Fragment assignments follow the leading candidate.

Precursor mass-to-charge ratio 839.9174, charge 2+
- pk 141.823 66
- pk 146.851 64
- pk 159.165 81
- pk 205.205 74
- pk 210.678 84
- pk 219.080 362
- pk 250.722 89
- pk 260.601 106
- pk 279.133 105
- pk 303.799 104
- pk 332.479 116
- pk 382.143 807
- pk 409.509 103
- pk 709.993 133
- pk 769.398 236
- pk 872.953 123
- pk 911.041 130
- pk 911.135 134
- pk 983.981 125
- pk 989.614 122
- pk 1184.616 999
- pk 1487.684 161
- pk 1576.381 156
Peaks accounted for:
1184.616  y11
219.080  b2
382.143  b3
Top candidate: AM(ox)YLPDTLSPADQLK, probability 0.60

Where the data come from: Organism of origin: Mus musculus. Recorded for this sample: material: RNA pull-down eluate from differentiated neuronal cell lysate; extract: desthiobiotinylated RNA affinity purification. Digested with trypsin. The instrument was Q Exactive HF. Processing: isotope clusters collapsed and converted to charge 1; other peaks left as measured.